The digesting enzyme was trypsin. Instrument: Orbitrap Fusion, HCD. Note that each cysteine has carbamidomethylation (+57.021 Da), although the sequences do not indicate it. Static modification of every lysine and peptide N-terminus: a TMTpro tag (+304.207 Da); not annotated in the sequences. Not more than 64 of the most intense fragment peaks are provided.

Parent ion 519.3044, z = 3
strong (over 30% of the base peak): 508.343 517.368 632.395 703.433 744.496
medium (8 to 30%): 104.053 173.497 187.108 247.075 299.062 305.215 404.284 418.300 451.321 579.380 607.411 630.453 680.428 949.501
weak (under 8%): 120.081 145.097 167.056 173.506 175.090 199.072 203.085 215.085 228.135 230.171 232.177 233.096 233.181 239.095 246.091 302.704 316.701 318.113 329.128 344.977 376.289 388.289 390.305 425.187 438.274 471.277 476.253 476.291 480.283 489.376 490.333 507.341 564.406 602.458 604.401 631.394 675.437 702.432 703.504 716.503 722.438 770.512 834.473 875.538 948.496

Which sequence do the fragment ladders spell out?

Precursor: m/z 519.3044; charge: 3+; neutral mass: 1554.891 Da.

Starting from water plus a proton (19.018), the y series reads from the C-terminus:
y1 451.321: +432.303 = K(+304.21)
y2 508.343: +57.022 = G
y3 607.411: +99.068 = V
y4 722.438: +115.027 = D
What is left from the last y ion to MH+: 833.46 = a stretch that the mass alone does not identify

The b ladder begins at 1.007 (a proton) and is read from the N-terminus:
b1 404.284: +403.277 = V with the terminal +304.21
b3 632.395: +228.111 = possibly D + L/I, or E + V, or M + P (order not shown)
b4 703.433: +71.038 = A
b5 834.473: +131.040 = M
b6 949.501: +115.028 = D
Subtract the last b ion from the whole peptide (MH+, less water): 588.39 = possibly K(+304.21) + R (order not shown)

Sequence with mass gaps: V[228.111 Da]AMDVGK.

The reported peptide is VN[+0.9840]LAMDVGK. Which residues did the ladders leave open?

- N[+0.9840]L: calculated 228.111, observed 228.111
Whole peptide: calculated 1554.894 Da, measured 1554.891.

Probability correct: 0.95
Fragment annotation: 104.053 is imm(M), 175.090 is AM-CO internal, 203.085 is AM internal, 247.075 is MD internal, 305.215 is cleaved tag, 318.113 is AMD internal, 376.289 is a1, 404.284 is b1, 451.321 is y1, 490.333 is y2-H2O, 508.343 is y2, 604.401 is a3, 607.411 is y3, 632.395 is b3, 675.437 is a4, 703.433 is b4, 722.438 is y4, 834.473 is b5, 949.501 is b6